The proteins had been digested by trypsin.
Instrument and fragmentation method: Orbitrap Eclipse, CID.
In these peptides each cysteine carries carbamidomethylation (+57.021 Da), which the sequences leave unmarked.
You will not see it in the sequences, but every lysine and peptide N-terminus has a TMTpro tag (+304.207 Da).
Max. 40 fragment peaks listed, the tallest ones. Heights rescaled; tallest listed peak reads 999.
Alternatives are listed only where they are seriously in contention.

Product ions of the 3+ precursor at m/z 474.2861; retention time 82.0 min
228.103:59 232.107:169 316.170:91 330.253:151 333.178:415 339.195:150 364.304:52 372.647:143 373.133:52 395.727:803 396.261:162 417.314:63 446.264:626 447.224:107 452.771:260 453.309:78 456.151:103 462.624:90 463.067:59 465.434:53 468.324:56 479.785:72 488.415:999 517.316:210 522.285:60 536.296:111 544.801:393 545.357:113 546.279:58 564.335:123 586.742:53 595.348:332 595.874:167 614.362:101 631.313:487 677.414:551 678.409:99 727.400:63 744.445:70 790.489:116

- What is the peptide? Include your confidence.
    SATILNALTGR | very strong

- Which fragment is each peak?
  y3 = 333.178 | y4 = 446.264 | y5 = 517.316 | y6²⁺ = 316.170 | y7 = 744.445 | y9²⁺ = 479.785 | b3 = 564.335 | b4 = 677.414 | b5 = 790.489 | y7-NH3 = 727.400 | b4 13C = 678.409

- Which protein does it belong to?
  L-lysine N6-monooxygenase MbtG (KY5_1976c, A0A291Q6C8), residues 428 to 438.